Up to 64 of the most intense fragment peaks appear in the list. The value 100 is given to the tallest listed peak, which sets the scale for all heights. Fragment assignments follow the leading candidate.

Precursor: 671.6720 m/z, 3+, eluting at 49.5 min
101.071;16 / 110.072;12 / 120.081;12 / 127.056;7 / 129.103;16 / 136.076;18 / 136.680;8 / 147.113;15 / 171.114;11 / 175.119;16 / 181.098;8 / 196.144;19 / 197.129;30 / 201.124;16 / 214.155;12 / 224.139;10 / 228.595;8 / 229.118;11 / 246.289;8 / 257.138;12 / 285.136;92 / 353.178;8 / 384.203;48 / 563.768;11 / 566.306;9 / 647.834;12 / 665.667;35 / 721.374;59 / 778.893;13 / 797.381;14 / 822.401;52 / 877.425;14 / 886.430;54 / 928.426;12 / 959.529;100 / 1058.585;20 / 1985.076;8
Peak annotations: y12²⁺ (721.374); y15²⁺ (886.430); y14²⁺ (822.401); parent-H2O³⁺ (665.667); imm Y (136.076); y1 (175.119); a1 (101.071); y15-H2O²⁺ (877.425); y13²⁺ (778.893); imm F (120.081); a2 (214.155); y11²⁺ (647.834); b2-H2O (224.139); y10²⁺ (566.306); b3-NH3 (353.178)
Leading candidate: QLQSDFYGRESELLATR (fairly high, 90%)
Mods: none
Molecular formula: C87H137N25O30
Calculated monoisotopic mass: 2011.9963 Da
Precursor error: -1.1 ppm
Intensity explained: 41%
Backbone bonds with an ion: 7 of 16
Protein: Early endosome antigen 1 (EEA1, Q15075)
Location: 1030-1046
Taxon: Homo sapiens
Neutral mass: 2011.994 Da
Order not shown by the fragments: Q1-L2, G8-T16

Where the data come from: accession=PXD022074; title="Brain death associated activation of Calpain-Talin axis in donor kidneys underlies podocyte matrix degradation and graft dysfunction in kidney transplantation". Organism: Homo sapiens. Sample details: run type: fraction series; material: kidney cortex biopsy, pooled; fraction: gel slice 05. Digested with trypsin. Run on Q Exactive HF.